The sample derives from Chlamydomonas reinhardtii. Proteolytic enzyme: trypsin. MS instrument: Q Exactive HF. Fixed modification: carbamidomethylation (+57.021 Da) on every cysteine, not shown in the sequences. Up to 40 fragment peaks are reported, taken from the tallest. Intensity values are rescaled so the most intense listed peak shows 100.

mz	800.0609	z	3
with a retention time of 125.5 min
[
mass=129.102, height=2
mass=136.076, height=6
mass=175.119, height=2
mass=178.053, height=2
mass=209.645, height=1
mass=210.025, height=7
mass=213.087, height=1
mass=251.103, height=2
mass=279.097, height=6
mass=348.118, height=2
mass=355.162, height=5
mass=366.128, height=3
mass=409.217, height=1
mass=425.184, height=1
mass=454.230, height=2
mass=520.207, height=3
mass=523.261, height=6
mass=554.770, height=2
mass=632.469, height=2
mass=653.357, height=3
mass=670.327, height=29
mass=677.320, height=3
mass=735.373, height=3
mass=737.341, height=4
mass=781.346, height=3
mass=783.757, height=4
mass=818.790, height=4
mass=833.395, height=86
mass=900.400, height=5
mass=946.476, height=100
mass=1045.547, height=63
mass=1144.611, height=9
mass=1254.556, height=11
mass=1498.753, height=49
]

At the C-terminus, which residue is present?
Residue: arginine (R).

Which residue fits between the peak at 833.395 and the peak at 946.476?
The spacing of 113.081 matches leucine or isoleucine (L/I), whose residue mass is 113.084.

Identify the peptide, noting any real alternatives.
#1 YDSATYKAPEQVVLYFNAYR: firm

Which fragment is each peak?
946.48 y7, 833.40 y6, 1045.55 y8, 1498.75 y12, 670.33 y5, 1254.56 b11, 1144.61 y9, 136.08 imm. Y, 279.10 b2, 523.26 y4, 900.40 b8, 355.16 internal-PEQ, 520.21 b5-H2O, 366.13 b3, 677.32 b12 2+, 348.12 b3-H2O, 251.10 a2, 175.12 y1, 454.23 internal-PEQV, 425.18 internal-YFN, 409.22 y3

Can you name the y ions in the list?
y1, y3, y4, y5, y6, y7, y8, y9 and y12.

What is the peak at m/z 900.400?
It is b8 at m/z 900.400: the first 8 residues (YDSATYKA), charge 1+.